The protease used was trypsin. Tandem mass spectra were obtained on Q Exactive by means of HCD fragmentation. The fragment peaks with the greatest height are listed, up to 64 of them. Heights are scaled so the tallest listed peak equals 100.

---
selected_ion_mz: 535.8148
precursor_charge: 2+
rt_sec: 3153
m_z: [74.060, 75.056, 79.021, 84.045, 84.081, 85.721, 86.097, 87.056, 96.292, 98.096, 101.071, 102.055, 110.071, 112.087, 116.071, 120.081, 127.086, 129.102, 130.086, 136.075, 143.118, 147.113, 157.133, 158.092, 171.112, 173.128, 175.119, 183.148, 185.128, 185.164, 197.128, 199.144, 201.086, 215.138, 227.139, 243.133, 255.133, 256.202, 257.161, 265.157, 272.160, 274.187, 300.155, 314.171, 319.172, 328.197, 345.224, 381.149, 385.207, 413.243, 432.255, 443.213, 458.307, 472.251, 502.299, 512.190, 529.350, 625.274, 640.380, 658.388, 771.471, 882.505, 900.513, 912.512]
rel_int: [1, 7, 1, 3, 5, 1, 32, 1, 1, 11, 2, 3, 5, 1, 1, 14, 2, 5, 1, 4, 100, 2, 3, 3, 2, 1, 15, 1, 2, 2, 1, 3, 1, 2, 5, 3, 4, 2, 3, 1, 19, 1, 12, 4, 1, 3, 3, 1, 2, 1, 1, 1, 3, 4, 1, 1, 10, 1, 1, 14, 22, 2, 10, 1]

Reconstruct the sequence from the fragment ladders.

Precursor: m/z 535.8148; charge: 2+; neutral mass: 1069.615 Da.

The y ions, taken from the C-terminus, build up from water plus a proton (19.018):
y1 175.119: +156.101 = R
y2 274.187: +99.068 = V
y3 345.224: +71.037 = A
y4 458.307: +113.083 = L/I
y5 529.350: +71.043 = A
y6 658.388: +129.038 = E
y7 771.471: +113.083 = L/I
y8 900.513: +129.042 = E
Gap from the last y ion to MH+: 170.11 = L/I with the terminal +57.02

b ladder, starting at 1.007 for a proton, read from the N-terminus:
b1 171.112: +170.105 = L/I with the terminal +57.02
b2 300.155: +129.043 = E
b3 413.243: +113.088 = L/I

Peptide: [Carbamidomethyl]-IEIEAIAVR | calculated mass: 1069.613 Da. These steps cannot tell L from I.

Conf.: fairly high, 85%
Peak assignments:
175.119	y1
274.187	y2
345.224	y3
458.307	y4
529.350	y5
658.388	y6
771.471	y7
900.513	y8
171.112	b1
300.155	b2
413.243	b3
158.092	y1-17
257.161	y2-17
328.197	y3-17
640.380	y6-18
882.505	y8-18
143.118	a1
272.160	a2
157.133	int AI-28
185.128	int AI
201.086	int EA
215.138	int EI-28
243.133	int EI
314.171	int IEA
385.207	int EAIA
443.213	int EIEA
84.045	imm E-18
86.097	imm L/I
102.055	imm E
112.087	imm R-17